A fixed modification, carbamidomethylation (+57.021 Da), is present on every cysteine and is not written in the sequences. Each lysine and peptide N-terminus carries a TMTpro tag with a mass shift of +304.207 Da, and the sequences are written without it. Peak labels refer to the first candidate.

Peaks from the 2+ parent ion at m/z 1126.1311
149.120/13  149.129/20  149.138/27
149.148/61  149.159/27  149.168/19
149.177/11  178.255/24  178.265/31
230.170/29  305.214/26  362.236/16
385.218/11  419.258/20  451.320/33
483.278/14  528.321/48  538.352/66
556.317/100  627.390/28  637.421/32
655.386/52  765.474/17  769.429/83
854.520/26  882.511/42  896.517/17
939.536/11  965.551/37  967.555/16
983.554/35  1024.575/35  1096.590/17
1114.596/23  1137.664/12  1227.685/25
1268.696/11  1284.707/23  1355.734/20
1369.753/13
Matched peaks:
305.214,intact tag
362.236,b1
419.258,b2
451.320,y1
528.321,a3
538.352,y2
556.317,b3
627.390,a4
637.421,y3
655.386,b4
765.474,y4
769.429,b5
854.520,a6
882.511,b6
896.517,y5
965.551,b7-H2O
967.555,y6
983.554,b7
1024.575,y7
1096.590,b8-H2O
1114.596,b8
1137.664,y8
1227.685,b9
1268.696,y9
1284.707,b10
1355.734,b11
1369.753,y10
Ranking:
  GGHVNLTMLGAMQVSK	99%
PTMs: only the fixed ones
Monoisotopic mass: 2250.2474 Da
Error: +0.1 ppm
Backbone bonds with an ion: 15 of 15
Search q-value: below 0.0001
From protein: Succinyl-CoA:3-ketoacid coenzyme A transferase 1, mitochondrial (Oxct1, Q9D0K2)
Protein positions: 391-406
Order not fixed by the main ion series: none

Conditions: The origin of the sample is Mus musculus. The sample: material: heart. Protein digestion was performed with trypsin. The mass spectrometer used was Orbitrap Fusion Lumos, with HCD as the fragmentation method.